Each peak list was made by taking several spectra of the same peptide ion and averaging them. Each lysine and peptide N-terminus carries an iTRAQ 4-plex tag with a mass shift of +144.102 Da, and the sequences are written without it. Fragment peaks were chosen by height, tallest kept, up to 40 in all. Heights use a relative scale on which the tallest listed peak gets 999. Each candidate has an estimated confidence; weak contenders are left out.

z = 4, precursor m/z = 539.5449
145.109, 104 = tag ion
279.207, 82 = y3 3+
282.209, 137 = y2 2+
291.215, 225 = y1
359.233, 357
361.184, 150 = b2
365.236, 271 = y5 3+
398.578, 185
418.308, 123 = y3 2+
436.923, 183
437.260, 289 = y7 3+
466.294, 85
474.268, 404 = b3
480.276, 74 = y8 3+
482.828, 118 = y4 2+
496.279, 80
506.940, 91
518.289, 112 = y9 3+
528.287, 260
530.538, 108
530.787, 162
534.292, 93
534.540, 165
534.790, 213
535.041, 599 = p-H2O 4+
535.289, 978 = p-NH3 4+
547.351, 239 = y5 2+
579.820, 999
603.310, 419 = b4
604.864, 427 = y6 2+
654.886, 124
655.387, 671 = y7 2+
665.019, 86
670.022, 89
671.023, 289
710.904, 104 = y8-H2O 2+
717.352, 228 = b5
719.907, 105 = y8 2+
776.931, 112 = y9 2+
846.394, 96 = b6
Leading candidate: SELENETDEEKKK - 99%
Mods: only the fixed ones; Elemental formula: C80[13C]12H155N21[15N]4O33; Monoisotopic mass: 2154.1503 Da; Bonds covered: 11 of 12

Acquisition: Sample: Plasmodium falciparum. The fragments were produced by HCD.